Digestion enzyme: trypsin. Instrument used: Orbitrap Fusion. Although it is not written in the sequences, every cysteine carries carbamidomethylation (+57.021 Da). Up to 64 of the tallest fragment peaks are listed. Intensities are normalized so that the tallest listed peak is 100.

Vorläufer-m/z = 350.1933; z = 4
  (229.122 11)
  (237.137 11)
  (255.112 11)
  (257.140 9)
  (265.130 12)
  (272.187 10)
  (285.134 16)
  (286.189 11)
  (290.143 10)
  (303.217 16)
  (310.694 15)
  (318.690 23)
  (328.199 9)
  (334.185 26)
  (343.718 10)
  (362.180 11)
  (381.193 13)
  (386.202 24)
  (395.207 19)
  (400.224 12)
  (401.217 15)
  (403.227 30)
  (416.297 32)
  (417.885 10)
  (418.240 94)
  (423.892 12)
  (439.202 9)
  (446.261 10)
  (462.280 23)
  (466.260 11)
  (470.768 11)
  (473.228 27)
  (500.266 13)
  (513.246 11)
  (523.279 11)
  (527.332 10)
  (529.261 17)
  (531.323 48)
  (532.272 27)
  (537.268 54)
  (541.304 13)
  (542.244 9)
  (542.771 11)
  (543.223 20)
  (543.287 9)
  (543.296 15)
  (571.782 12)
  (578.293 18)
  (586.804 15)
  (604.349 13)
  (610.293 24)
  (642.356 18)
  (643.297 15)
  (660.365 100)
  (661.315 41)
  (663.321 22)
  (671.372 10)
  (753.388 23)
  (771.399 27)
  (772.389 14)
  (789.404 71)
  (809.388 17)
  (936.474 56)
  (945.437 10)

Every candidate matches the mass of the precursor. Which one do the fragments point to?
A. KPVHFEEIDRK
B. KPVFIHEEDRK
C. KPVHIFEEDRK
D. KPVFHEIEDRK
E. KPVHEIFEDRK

KPVHFEEIDRK, choice A.

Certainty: almost certain
Ion assignments: y5+ = 660.365, y3+ = 418.240, y6+ = 789.404, y7+ = 936.474, y8++ = 537.268, y4+ = 531.323, y6-H2O+ = 771.399, internal-PVH = 334.185, y6-H2O++ = 386.202, internal-PVHFE = 610.293, b4+ = 462.280, y6++ = 395.207, y9-NH3++ = 578.293, y5-H2O+ = 642.356, internal-HF = 285.134, y9++ = 586.804, y3-NH3+ = 401.217, y10+++ = 423.892, y3-H2O+ = 400.224, internal-VHFE = 513.246, y2-NH3+ = 286.189, b10+++ = 417.885, internal-HF-CO = 257.140